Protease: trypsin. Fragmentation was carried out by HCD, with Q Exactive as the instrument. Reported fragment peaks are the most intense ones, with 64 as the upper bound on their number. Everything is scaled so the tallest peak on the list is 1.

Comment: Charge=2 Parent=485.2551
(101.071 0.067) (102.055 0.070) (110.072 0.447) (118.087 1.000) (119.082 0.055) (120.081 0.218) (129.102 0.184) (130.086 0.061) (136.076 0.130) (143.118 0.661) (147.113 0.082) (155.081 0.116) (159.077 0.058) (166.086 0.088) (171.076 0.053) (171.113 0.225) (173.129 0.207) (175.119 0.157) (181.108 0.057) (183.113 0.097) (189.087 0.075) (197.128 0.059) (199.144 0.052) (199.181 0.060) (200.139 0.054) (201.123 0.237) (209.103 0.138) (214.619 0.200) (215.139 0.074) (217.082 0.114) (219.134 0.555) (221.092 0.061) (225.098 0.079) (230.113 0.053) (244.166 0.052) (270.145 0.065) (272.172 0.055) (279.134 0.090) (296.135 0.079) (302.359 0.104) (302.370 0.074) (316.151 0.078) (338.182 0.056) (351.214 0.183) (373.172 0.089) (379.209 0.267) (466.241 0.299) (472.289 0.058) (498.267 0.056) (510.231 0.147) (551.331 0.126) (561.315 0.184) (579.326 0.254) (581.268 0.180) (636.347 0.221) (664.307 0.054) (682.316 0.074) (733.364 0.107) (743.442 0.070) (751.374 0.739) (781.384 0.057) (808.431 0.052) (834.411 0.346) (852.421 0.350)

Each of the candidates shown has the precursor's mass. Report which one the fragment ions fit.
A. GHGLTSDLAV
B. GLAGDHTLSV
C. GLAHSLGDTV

Select C (GLAHSLGDTV). Tally of matched b and y ions: 4 for A, 3 for B and 9 for C.

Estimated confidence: firm
Fragment ions: 110.072 is Imm-H; 118.087 is y1; 143.118 is a2; 171.113 is b2; 181.108 is int(AH-CO); 189.087 is int(DT-CO); 201.123 is y2-H2O; 209.103 is int(AH); 217.082 is int(DT); 219.134 is y2; 225.098 is int(HS); 296.135 is int(AHS); 316.151 is y3-H2O; 338.182 is int(HSL); 351.214 is a4; 373.172 is y4-H2O; 379.209 is b4; 466.241 is b5; 551.331 is a6; 561.315 is b6-H2O; 579.326 is b6; 636.347 is b7; 733.364 is b8-H2O; 751.374 is b8; 781.384 is y8-H2O; 834.411 is b9-H2O; 852.421 is b9